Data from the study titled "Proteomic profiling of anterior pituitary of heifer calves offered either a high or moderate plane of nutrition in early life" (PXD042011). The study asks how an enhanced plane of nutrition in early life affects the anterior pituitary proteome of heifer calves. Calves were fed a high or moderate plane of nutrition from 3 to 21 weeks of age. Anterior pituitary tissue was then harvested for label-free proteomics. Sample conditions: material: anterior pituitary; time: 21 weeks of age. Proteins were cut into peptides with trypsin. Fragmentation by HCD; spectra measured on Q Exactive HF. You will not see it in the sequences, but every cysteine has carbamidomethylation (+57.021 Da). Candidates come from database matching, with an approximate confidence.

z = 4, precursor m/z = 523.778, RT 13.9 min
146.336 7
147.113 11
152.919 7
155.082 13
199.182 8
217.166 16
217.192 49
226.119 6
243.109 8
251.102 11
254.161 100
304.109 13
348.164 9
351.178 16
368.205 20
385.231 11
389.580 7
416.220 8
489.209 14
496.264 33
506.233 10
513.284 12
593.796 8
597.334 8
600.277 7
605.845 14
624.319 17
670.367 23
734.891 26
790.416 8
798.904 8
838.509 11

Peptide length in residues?
The peptide is 17 residues long.

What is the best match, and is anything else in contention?
RPNQQEESERPVERPLK (near certain)

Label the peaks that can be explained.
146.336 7 ?
147.113 11 y1
152.919 7 ?
155.082 13 ?
199.182 8 ?
217.166 16 ?
217.192 49 ?
226.119 6 ?
243.109 8 internal-NQ
251.102 11 ?
254.161 100 b2
304.109 13 ?
348.164 9 ?
351.178 16 b3-NH3
368.205 20 b3
385.231 11 ?
389.580 7 ?
416.220 8 ?
489.209 14 ?
496.264 33 b4
506.233 10 ?
513.284 12 ?
593.796 8 ?
597.334 8 y10-NH3^2+
600.277 7 ?
605.845 14 y10^2+
624.319 17 b5
670.367 23 y11^2+
734.891 26 y12^2+
790.416 8 y13-NH3^2+
798.904 8 ?
838.509 11 y7

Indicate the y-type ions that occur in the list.
y1, y7, y10, y11 and y12.